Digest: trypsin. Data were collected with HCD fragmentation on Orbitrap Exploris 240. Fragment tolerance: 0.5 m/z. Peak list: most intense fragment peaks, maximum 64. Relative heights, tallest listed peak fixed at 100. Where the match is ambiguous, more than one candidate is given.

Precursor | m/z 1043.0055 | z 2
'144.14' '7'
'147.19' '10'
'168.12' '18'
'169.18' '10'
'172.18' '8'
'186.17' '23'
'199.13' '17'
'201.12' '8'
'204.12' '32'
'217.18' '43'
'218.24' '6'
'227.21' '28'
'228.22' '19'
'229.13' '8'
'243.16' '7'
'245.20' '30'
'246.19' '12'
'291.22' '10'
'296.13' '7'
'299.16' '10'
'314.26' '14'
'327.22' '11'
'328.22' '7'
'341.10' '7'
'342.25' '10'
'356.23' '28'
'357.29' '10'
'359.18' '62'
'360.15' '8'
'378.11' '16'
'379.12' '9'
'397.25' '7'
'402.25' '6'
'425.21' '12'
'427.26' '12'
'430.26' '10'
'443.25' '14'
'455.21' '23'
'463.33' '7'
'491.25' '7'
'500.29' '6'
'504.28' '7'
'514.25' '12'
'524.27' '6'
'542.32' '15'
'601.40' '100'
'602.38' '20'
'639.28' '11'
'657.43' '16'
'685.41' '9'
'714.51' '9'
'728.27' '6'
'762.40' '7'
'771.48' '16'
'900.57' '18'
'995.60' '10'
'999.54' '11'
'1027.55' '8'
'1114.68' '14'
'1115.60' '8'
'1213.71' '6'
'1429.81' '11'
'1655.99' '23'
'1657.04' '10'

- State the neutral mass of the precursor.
  The expression (m/z − 1.00728) × 2 evaluates to 2083.996 Da.

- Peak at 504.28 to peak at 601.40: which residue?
  Taking the difference yields 97.12, in agreement with proline (P), residue mass 97.05.

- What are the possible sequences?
  MLNAPESEVDVEGLPEEVK (secure)

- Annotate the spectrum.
  y5+: 601.40
b3+: 359.18
a2+: 217.18
b2+: 245.20
b2-H2O+: 227.21
y15+: 1655.99
y5+ 13C: 602.38
y8+: 900.57
y7+: 771.48
y10+: 1114.68
y13+: 1429.81
b6-NH3+: 639.28
y9+: 999.54
b4+: 430.26
b3-NH3+: 342.25
y1+: 147.19
y15+ 13C: 1657.04
y6+: 714.51
b3+ 13C: 360.15
y10+ 13C: 1115.60
b3-H2O+: 341.10
y9-H2O++: 491.25
y4+: 504.28
y11+: 1213.71
a4+: 402.25
y9++: 500.29

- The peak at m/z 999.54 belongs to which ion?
  m/z 999.54 is due to y9+, that is, the last 9 residues (VEGLPEEVK), charge 1+.

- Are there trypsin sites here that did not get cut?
  It has none.